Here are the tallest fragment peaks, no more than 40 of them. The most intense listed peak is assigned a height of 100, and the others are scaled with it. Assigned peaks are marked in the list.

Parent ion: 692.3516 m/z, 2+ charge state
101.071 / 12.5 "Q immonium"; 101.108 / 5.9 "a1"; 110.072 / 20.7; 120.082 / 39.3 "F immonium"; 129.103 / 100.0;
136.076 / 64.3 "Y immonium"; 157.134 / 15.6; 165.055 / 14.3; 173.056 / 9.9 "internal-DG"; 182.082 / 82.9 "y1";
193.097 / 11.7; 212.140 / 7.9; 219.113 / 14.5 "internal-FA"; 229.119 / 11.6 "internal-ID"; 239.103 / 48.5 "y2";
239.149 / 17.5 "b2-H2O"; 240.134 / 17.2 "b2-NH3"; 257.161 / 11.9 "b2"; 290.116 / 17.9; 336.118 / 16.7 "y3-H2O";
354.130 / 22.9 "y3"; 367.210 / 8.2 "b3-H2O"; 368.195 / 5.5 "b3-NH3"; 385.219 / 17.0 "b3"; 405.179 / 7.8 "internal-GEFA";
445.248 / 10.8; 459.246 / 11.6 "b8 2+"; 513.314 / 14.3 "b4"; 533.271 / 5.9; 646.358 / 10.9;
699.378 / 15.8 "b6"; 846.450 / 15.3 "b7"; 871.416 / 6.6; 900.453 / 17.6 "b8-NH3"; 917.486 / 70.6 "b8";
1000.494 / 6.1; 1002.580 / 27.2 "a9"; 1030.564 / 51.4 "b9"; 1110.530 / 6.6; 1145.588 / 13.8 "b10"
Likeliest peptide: KQQKGEFAIDGY
Estimated confidence: very strong
Other contenders: nothing close
Mods: none | Chemical formula: C62H94N16O20 | Calculated mass: 1382.6830 Da | Intensity explained: 73% | Protein match: Src kinase-associated phosphoprotein 2 (SKAP2, O75563) | Taxon: Homo sapiens

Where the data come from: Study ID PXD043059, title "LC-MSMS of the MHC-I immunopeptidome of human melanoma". Sample source (organism): Homo sapiens. Recorded for this sample: extract: MHC class I immunoprecipitated peptides. Which protease was used? None; the peptides were measured undigested. Spectra were acquired on orbitrap.